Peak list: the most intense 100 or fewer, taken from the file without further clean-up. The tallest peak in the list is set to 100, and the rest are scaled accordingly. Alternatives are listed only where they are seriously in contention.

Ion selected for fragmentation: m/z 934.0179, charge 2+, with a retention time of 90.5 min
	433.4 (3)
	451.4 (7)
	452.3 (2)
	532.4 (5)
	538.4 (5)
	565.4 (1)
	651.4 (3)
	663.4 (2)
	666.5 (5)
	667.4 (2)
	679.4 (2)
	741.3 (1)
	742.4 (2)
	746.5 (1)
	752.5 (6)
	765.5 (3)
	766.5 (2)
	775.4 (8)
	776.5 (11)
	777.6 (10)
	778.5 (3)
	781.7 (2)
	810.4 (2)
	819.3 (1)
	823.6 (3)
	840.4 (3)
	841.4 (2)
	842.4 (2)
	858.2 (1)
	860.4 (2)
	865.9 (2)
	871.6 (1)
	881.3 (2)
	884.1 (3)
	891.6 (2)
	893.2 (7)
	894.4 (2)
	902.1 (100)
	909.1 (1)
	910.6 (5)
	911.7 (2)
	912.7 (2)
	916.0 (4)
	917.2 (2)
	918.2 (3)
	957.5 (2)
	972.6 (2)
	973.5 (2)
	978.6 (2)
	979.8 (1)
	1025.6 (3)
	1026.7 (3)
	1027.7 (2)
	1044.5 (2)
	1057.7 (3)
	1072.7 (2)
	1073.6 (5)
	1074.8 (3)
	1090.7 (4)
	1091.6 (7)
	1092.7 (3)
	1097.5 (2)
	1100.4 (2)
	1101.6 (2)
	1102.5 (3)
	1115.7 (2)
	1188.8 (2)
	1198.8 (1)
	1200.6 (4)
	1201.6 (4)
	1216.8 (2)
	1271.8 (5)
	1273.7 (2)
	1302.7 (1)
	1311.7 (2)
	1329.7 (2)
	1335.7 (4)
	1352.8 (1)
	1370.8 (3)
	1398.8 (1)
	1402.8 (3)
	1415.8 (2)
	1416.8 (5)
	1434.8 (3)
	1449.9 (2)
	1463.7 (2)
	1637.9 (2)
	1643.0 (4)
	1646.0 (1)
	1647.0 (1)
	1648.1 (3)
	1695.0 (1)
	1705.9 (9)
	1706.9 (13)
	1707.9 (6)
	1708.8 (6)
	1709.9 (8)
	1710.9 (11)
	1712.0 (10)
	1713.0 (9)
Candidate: (tmtpro)-QVM(ox)MFSATLSK(tmtpro) (confidence 70%); else (tmtpro)-QVMM(ox)FSATLSK(tmtpro) (confidence 30%)
The doubt is over which residue is modified.
Source protein: Spliceosome RNA helicase DDX39B (DDX39B, Q13838)
Position in protein: 223-233
Taxon: Homo sapiens
Measured neutral mass: 1866.021 Da
Peak assignments (first sequence): 451.4 y1, 538.4 y2, 752.5 y4, 823.6 y5, 910.6 y6, 1057.7 y7, 1188.8 y8, 1335.7 y9, 1434.8 y10, 532.4 b2, 810.4 b4, 957.5 b5, 1044.5 b6, 1115.7 b7, 1216.8 b8, 1329.7 b9, 1097.5 b7-H2O, 452.3 y1 iso1, 911.7 y6 iso1

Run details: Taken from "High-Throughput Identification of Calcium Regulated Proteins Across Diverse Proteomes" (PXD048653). The origin of the sample is Homo sapiens. Conditions of this sample: strain: HEK293T; material: cell lysate, soluble fraction after heating; treatment: thermal gradient 42-62 °C (PISA); fraction: 3. The digest was prepared with trypsin. MS/MS on Orbitrap Eclipse, fragmentation by CID. MS2 resolution: low (0.5 m/z tolerance).